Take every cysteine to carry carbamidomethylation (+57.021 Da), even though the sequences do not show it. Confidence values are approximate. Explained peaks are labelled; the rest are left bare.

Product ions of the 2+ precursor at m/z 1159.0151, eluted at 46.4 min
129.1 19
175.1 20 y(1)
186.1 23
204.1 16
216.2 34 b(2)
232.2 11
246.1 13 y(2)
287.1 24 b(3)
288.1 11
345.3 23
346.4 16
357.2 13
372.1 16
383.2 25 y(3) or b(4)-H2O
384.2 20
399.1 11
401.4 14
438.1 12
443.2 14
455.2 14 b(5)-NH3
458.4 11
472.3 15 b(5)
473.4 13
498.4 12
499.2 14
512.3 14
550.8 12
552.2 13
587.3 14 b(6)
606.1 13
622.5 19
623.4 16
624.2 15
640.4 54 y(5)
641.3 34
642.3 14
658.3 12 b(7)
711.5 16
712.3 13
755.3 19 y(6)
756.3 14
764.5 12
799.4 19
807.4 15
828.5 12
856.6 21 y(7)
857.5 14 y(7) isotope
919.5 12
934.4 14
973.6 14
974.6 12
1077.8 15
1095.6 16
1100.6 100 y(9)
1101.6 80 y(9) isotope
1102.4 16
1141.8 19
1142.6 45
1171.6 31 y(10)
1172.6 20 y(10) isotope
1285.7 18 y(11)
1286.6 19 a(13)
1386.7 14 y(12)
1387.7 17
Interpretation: TNANADAWSTNAPFTDEQHAR (confidence 99%)
Modified residues: none; Error: +0.0 ppm; Share of listed intensity explained: 44%; Backbone bonds with an ion: 14 of 20; Protein match: Signal peptide peptidase SppA, 67K type (sppA, A0QSH0); Location: 439-459; Protein's organism: Mycolicibacterium smegmatis; Neutral mass: 2316.016 Da

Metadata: Sample source (organism): Mycolicibacterium smegmatis. Recorded for this sample: material: whole cells; medium: Middlebrook 7H9; time: mid-exponential phase (OD600 0.8); genotype: nagA deletion mutant. Protein cleavage by trypsin. Data acquired on Orbitrap Fusion. Fragments were measured at unit resolution, so match them within 0.5 m/z.